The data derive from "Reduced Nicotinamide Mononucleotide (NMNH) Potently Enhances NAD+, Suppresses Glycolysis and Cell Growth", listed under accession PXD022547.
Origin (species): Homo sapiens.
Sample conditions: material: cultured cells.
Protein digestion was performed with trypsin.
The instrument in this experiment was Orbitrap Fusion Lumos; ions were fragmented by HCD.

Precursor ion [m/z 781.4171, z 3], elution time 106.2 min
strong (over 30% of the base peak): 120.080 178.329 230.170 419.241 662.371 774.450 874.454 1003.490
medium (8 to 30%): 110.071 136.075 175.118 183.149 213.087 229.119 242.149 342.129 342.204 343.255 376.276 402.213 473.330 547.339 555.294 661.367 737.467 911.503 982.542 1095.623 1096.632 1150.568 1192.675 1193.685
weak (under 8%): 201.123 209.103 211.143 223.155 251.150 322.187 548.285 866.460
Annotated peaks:
mz,ion
175.118,y1 +R
322.187,y2 +F
419.241,y3 +P
548.285,y4 +E
661.367,y5 +L
774.450,y6 +L
911.503,y7 +H
982.542,y8 +A
1095.623,y9 +L
1192.675,y10 +P
343.255,b1 +[+229.1629]-L
547.339,b3 +FG
662.371,b4 +D
874.454,b6 +PD
1003.490,b7 +E
1150.568,b8 +F
402.213,y3-17
183.149,PL-28 internal
209.103,AH internal
211.143,PL internal
213.087,DP internal
223.155,HL-28 internal
251.150,HL internal
342.129,PDE internal
110.071,H immonium
120.080,F immonium
230.170,intact tag
1096.632,y9 M+1
1193.685,y10 M+1
Peptide: [+229.1629]-LFGDPDEFPLAHLLEPFR
Conf.: 99%
Modifications: a TMT 6/10/11-plex tag on the N-terminus; Chemical formula: C109[13C]4H165N24[15N]O29; Calculated monoisotopic mass: 2341.2310 Da; Precursor error: -0.6 ppm; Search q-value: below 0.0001; Protein: Programmed cell death protein 7 (PDCD7, Q8N8D1); Protein positions: 411-428; Protein's organism: Homo sapiens; Neutral mass: 2341.229 Da; Stretches of unproven order: F2-G3, P5-D6